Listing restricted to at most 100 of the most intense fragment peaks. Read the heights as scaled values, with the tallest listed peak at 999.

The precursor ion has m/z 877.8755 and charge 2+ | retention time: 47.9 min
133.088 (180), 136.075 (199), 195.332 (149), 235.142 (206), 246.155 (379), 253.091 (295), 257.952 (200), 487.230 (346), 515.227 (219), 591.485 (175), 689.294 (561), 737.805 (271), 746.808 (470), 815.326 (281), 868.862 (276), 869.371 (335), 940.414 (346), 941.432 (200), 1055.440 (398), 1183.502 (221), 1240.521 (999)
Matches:
1. YVDHGQDAEYAMEAR	99%
Modifications: none
Elemental formula: C74H107N21O27S
Share of listed intensity explained: 87%
From protein: Quinol oxidase subunit 2 (BATR1942_17005, A0ABM5M2A7)
Species: Bacillus atrophaeus
Fragment assignments:
m/z 136.075: Imm-Y
m/z 235.142: a2
m/z 246.155: y2
m/z 253.091: int(DH)
m/z 487.230: a4
m/z 515.227: b4
m/z 689.294: y12^2
m/z 737.805: y13-18^2
m/z 746.808: y13^2
m/z 815.326: b7
m/z 868.862: prec-18^2
m/z 869.371: y7
m/z 940.414: y8
m/z 1055.440: y9
m/z 1183.502: y10
m/z 1240.521: y11

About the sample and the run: The sample was prepared from Bacillus atrophaeus ATCC 9372. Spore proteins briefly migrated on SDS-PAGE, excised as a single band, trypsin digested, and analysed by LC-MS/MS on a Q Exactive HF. Sample conditions: strain: ATCC 9372; material: spores; extract: SDS-PAGE single band, trypsin digest. Protein cleavage by trypsin. Measurements were performed with Q Exactive HF as the instrument.